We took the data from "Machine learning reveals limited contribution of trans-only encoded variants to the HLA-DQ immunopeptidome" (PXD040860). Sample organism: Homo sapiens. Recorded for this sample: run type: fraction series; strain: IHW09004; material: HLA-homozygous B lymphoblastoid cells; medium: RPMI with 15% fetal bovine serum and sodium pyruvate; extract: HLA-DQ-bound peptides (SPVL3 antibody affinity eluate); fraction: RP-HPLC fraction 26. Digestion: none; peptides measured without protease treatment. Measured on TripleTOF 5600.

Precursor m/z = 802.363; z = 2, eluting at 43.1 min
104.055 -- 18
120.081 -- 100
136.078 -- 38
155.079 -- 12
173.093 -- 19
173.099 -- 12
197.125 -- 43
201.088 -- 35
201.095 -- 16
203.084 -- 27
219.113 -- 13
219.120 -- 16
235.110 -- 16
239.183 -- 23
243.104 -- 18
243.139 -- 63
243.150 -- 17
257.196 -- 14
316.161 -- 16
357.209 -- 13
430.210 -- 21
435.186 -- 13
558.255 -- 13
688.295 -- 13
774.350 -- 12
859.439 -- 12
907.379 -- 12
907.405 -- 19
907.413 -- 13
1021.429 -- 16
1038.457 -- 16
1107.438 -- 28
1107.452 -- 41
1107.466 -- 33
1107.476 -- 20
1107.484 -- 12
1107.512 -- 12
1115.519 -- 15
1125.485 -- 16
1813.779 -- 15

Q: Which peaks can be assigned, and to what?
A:
203.084: b2
316.161: b3
430.210: b4
558.255: b5
907.405: b8
1038.457: b9
1125.485: b10
243.139: y2-H2O
688.295: b6-NH3
774.350: b7-H2O
1021.429: b9-NH3
1107.466: b10-H2O
173.093: internal AE-CO
201.088: internal AE
219.113: internal FA
235.110: internal FS
243.104: internal NQ
435.186: internal SFAE
104.055: imm M
120.081: imm F

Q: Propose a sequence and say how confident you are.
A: MALNQFSDMSFAEI (0.99)

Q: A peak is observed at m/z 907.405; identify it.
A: Ion: b8. m/z: 907.405. Corresponds to the first 8 residues (MALNQFSD), charge 1+.

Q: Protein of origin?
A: Pro-cathepsin H (CTSH, P09668), residues 77 to 90.